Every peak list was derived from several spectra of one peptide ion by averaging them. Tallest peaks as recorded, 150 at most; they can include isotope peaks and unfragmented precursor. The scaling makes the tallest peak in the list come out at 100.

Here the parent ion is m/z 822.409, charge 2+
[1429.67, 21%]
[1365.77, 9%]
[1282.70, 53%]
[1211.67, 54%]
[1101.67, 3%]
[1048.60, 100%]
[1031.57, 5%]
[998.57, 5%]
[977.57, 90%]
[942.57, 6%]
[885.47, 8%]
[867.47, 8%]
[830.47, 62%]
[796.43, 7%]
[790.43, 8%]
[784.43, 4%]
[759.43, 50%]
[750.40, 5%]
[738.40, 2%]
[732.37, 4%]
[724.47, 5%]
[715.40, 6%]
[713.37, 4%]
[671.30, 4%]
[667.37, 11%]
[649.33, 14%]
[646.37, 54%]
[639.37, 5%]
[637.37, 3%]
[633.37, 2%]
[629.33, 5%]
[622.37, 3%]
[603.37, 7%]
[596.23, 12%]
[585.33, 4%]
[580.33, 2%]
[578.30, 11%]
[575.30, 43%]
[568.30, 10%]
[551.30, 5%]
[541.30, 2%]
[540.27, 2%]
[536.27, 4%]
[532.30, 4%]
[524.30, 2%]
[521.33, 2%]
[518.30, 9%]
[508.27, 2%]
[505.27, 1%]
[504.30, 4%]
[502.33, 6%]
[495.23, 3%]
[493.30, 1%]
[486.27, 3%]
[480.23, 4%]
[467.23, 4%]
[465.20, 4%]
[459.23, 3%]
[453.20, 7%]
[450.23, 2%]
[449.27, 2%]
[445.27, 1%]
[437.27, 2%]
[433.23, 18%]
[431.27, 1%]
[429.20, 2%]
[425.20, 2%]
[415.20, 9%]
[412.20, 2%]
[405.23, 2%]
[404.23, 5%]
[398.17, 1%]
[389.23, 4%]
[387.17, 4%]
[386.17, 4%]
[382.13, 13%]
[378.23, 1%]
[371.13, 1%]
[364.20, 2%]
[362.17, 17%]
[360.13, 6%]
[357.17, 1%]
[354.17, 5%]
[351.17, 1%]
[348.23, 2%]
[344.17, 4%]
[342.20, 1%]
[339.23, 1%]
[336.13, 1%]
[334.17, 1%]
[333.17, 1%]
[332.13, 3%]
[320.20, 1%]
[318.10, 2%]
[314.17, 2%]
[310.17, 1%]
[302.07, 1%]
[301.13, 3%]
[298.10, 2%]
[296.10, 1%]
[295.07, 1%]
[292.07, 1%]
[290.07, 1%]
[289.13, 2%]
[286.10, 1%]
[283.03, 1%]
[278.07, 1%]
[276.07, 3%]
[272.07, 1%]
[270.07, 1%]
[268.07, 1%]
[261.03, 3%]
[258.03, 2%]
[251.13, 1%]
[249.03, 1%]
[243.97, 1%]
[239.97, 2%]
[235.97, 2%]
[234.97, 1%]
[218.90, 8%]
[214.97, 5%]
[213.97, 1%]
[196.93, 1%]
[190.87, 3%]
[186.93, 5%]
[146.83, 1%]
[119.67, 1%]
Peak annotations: 276.07 y2, 344.17 b3-H2O, 362.17 b3, 386.17 y3-H2O, 404.23 y3, 415.20 b4-H2O, 433.23 b4, 518.30 y4, 568.30 a5, 575.30 y5, 578.30 b5-H2O, 596.23 b5, 629.33 y6-NH3, 639.37 a6, 646.37 y6, 649.33 b6-H2O, 667.37 b6, 715.40 y13²⁺, 759.43 y7, 796.43 b7-H2O, 830.47 y8, 867.47 b8-H2O, 885.47 b8, 977.57 y9, 998.57 b9, 1031.57 y10-NH3, 1048.60 y10, 1211.67 y11, 1282.70 y12, 1429.67 y13
Putative peptide: TLM(+15.99)AYAFALAGNQEK - 99%
Chemical formula: C73H114N18O23S
Monoisotopic mass: 1642.8025 Da
Matched intensity: 73%
Protein: Murinoglobulin-1 (Mug1, Q03626)
Residues: 1161-1175
Order not shown by the fragments: T1-L2, E14-K15

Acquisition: Sample from Rattus norvegicus. Fragmentation mode: CID. Fragment m/z values are accurate only to about 0.5.